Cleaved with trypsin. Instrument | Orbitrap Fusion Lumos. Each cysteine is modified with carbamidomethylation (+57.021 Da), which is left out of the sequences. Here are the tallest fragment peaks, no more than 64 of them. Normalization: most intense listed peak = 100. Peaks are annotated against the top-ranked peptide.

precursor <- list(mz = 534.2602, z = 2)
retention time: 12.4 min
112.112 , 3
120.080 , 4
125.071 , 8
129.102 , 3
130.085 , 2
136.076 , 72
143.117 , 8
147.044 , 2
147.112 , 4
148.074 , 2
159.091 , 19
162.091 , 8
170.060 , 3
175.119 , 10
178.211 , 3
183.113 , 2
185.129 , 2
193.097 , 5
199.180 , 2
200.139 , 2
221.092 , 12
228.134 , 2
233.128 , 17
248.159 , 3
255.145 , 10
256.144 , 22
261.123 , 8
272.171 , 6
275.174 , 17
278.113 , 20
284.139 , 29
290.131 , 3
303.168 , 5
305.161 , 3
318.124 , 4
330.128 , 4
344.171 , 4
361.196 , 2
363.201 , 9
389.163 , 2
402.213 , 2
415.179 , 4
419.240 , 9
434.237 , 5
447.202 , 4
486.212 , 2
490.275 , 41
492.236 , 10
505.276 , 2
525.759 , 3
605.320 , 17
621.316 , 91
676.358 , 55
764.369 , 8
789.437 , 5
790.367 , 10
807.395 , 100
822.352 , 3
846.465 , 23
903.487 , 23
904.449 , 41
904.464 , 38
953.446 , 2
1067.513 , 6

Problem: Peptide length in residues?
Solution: A total of 8 residues.

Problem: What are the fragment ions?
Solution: [(175.119, "y1"), (272.171, "y2"), (419.240, "y3"), (490.275, "y4"), (621.316, "y5"), (807.395, "y6"), (904.449, "y7"), (261.123, "b2"), (447.202, "b3"), (255.145, "y2-17"), (402.213, "y3-17"), (790.367, "y6-17"), (233.128, "a2"), (1067.513, "precursor"), (256.144, "int. PW-28"), (284.139, "int. PW"), (290.131, "int. WM-28"), (318.124, "int. WM"), (389.163, "int. WMA"), (415.179, "int. PWM"), (486.212, "int. PWMA"), (120.080, "imm. F"), (136.076, "imm. Y"), (159.091, "imm. W")]

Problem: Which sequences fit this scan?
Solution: YPWMAFPR - very high, 99%